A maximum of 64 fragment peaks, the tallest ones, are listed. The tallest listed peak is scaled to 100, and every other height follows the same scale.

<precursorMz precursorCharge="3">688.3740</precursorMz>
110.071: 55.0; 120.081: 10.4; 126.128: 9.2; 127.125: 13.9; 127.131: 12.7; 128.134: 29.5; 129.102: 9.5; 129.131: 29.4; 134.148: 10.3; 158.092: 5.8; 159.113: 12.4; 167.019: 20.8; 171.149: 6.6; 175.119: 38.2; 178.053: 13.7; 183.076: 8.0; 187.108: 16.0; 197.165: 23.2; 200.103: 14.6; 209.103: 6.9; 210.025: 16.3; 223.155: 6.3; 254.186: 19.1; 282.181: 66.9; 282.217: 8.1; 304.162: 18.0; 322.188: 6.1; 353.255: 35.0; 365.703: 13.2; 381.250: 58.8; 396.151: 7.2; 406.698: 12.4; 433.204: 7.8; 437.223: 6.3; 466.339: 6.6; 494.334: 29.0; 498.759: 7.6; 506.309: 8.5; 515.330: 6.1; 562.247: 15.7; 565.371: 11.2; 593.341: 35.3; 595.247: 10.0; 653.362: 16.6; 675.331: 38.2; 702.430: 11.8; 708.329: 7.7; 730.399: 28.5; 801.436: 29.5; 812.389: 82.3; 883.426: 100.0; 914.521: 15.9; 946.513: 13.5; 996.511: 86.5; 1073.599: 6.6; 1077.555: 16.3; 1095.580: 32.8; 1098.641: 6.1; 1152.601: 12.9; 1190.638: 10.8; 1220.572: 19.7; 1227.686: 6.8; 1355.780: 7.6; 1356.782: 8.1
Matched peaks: {"y1": 175.119, "y4": 506.309, "y5": 593.341, "y6": 730.399, "y6(2+)": 365.703, "y7": 801.436, "y8": 914.521, "y10": 1098.641, "y11": 1227.686, "y12": 1355.780, "b2": 200.103, "b5": 595.247, "b6": 708.329, "y1-NH3": 158.092, "b2-NH3": 183.076, "internal LAH": 322.188, "internal EEH": 396.151, "imm H": 110.071, "imm F": 120.081, "y12 13C": 1356.782}
Likeliest peptide: AQEEHIKEALLAHSFLAR 99%
Mods: none
Monoisotopic mass: 2062.0960 Da
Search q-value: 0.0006
Protein match: Transmembrane protein 143 (Tmem143, Q8VD26)
Neutral mass: 2062.100 Da
Residues whose order the peaks leave open: A1-Q2, E3-H5, A9-L10, F15-A17

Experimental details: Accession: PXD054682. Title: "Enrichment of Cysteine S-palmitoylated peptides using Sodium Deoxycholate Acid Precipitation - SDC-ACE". The study's record names Acyrthosiphon pisum and Mus musculus. Sample details: material: tissue membrane protein fraction (pooled TMT mix of six tissues); tmt channels: kidney, heart, brain, liver, brown adipose tissue, white adipose tissue (2 replicates each), tissue mixture; extract: SDC-ACE enriched de-palmitoylated peptides; method: TMTpro labelling, high pH RP fractionation, Orbitrap Exploris 480, HCD; fraction: high pH fraction 01. The enzyme used for digestion was trypsin. Dissociation method: HCD.